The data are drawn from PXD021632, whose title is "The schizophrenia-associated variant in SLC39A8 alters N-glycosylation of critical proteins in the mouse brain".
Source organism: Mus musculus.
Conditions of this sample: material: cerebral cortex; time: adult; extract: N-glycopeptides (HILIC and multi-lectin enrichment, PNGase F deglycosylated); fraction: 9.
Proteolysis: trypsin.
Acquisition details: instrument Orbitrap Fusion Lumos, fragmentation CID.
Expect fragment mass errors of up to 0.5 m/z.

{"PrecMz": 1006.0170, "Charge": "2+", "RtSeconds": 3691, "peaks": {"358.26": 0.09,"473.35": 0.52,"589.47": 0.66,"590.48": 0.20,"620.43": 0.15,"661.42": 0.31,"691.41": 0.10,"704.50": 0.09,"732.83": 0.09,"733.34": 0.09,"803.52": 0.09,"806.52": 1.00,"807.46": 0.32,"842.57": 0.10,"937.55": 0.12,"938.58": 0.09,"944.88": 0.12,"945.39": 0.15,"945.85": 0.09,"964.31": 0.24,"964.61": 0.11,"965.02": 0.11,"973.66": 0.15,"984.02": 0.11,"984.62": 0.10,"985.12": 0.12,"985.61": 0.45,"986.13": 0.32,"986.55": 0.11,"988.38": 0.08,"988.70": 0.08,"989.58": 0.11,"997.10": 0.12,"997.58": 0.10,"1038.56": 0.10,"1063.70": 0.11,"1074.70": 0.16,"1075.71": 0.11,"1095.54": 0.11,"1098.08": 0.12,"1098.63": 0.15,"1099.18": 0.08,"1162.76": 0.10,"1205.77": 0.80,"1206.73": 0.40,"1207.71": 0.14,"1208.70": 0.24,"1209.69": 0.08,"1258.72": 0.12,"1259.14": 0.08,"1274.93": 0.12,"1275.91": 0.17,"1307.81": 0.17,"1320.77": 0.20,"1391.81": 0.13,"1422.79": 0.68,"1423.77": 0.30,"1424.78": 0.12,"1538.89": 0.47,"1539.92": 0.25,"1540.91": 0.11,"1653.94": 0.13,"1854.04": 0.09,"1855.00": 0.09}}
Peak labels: y5 = 589.47 | y6 +D = 704.50 | y7 +V = 803.52 | y9 +GL = 973.66 | y10 +T = 1074.70 | y11 +M = 1205.77 | y12 +N[+0.9840] = 1320.77 | y13 +A = 1391.81 | y14 +F = 1538.89 | y15 +D = 1653.94 | b2 +[+229.1629]-QD = 473.35 | b3 +F = 620.43 | b4 +A = 691.41 | b5 +N[+0.9840] = 806.52 | b6 +M = 937.55 | b7 +T = 1038.56 | b8 +G = 1095.54 | b9 +L = 1208.70 | b10 +V = 1307.81 | b11 +D = 1422.79 | b1 or y3-NH3 = 358.26 | p-H2O^2+ = 997.10 | y5 13C = 590.48 | b5 13C = 807.46 | b6 13C = 938.58 | y10 13C = 1075.71 | y11 13C = 1206.73 | b9 13C = 1209.69 | b11 13C = 1423.77 | y14 13C = 1539.92
Best candidate: [+229.1629]-QDFAN[+0.9840]MTGLVDLTLSR, probability 99%
Chemical formula: C84[13C]4H144N21[15N]O29S
Monoisotopic mass: 2010.0295 Da
Error: -5.0 ppm
Intensity explained: 63%
Bonds covered: 11 of 15
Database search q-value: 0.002
Species: Mus musculus
Stretches of unproven order: L12-R16